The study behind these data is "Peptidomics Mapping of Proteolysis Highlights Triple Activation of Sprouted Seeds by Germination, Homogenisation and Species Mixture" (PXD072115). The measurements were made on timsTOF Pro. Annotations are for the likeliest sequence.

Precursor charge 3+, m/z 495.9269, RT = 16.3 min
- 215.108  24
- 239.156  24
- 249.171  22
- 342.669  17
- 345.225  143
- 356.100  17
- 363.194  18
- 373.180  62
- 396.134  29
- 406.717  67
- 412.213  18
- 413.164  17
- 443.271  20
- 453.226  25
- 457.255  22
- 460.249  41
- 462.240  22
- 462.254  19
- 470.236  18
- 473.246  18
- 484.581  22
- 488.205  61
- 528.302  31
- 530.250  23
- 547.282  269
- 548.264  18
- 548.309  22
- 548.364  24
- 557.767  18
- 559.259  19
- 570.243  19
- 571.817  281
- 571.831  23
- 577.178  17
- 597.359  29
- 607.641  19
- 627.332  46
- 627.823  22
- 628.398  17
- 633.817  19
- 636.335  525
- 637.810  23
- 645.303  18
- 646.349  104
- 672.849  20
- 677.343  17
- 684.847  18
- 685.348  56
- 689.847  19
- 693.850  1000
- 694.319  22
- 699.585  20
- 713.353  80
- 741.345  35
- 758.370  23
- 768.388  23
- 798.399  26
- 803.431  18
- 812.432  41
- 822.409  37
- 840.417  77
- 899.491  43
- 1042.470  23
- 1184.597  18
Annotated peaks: 345.23 is y3; 460.25 is y4; 547.28 is y5; 646.35 is y6; 899.49 is y9; 528.30 is y10^2; 571.82 is y11^2; 636.34 is y12^2; 693.85 is y13^2; 342.67 is b6^2; 741.35 is b7; 840.42 is b8; 530.25 is y5-NH3; 627.33 is y12-H2O^2; 627.82 is y12-NH3^2; 684.85 is y13-H2O^2; 413.16 is b4-H2O; 570.24 is b5-NH3; 822.41 is b8-H2O; 713.35 is a7; 373.18 is int. ESR; 470.24 is int. ESRP; 488.21 is int. DESR
Best candidate: VDESRPGVVSDGLR (very high, 99%)
Modifications: none | Monoisotopic mass: 1484.7583 Da | Precursor error: +0.4 ppm | Bond coverage: 11 of 13 | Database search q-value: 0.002 | From protein: Late embryogenesis abundant protein At3g53040 (LOC101492177, A0A1S3E2A8)